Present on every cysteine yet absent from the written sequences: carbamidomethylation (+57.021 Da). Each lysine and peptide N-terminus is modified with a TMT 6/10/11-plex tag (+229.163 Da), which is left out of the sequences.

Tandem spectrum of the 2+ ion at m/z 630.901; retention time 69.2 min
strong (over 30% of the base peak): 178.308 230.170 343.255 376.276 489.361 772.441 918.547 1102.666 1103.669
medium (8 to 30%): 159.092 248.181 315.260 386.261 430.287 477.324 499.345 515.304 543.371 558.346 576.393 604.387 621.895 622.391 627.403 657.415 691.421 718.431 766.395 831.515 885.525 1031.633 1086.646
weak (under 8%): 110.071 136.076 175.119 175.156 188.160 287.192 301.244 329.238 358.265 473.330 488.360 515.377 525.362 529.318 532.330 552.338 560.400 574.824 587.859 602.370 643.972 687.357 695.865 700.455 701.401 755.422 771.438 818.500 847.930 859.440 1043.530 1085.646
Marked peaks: 376.276 y1 | 489.361 y2 | 604.387 y3 | 718.431 y4 | 831.515 y5 | 918.547 y6 | 343.255 b1 | 430.287 b2 | 543.371 b3 | 657.415 b4 | 772.441 b5 | 885.525 b6 | 358.265 y1-H2O | 701.401 y4-NH3 | 525.362 b3-H2O | 755.422 b5-NH3 | 315.260 a1 | 515.377 a3 | 621.895 precursor-H2O^2 | 622.391 precursor-NH3^2 | 230.170 intact tag
Candidate peptides:
1. LSINDIK (99%)
Modifications: only the fixed ones | Formula: C51[13C]8H103N11[15N]2O16 | Bonds covered: 6 of 6 | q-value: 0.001 | Measured neutral mass: 1259.787 Da | Residues whose order the peaks leave open: none

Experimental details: The specimen is from Arabidopsis thaliana. Sample details: strain: Col-4; material: seedlings; genotype: wild type; medium: half-strength Murashige and Skoog, 1% sucrose, agar; fraction: 5. The proteins underwent trypsin digestion. Instrument: Orbitrap Fusion Lumos (fragmentation by HCD).